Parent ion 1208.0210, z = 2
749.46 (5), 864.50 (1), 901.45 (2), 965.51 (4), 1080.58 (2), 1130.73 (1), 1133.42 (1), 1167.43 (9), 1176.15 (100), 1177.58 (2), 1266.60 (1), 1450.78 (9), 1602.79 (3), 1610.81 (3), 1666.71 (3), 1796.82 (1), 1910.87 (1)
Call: (+229.16)-M(+15.99)QNWC(+57.02)PSWSEDETLC(+57.02)AR, very strong
PTMs: a TMT 6/10/11-plex tag on the N-terminus, oxidation on M1, carbamidomethylation on C5 and carbamidomethylation on C15; Formula: C98[13C]4H152N27[15N]O34S3; Matched intensity: 20%; Bonds covered: 8 of 16; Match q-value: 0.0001; Source protein: Eukaryotic translation initiation factor 2A (EIF2A, Q9BY44); Location: 128-144; Measured neutral mass: 2414.027 Da; Order not shown by the fragments: M1-Q2, P6-S7, S9-E10, E12-R17
Interpreted peaks: y6 749.46, y7 864.50, b5 965.51, y9 1080.58, y10 1266.60, y12 1450.78, y13 1610.81, b11 1666.71, y14 1796.82, y15 1910.87

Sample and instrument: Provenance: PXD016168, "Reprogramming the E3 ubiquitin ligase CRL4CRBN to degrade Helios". Taxonomy: Homo sapiens. The study develops small-molecule molecular glues that reprogram the CRL4-CRBN E3 ligase to degrade the Treg transcription factor Helios. Global proteomics in Jurkat cells treated with DMSO (triplicate) or 1 µM of compound ALV1 or ALV2 for 4 hours assesses degradation selectivity, with all conditions multiplexed in one TMT 11-plex pool analysed as 24 fractions. Sample conditions: run type: fraction series; strain: Jurkat; material: cells; health: T-cell acute lymphoblastic leukemia cell line; time: 4 hours; tmt channels: vehicle (DMSO) x3, ALV1 1 µM, ALV2 1 µM; fraction: 17. Digestion: trypsin. Instrument: Orbitrap Fusion Lumos (fragmentation by CID). Fragment tolerance: 0.5 m/z.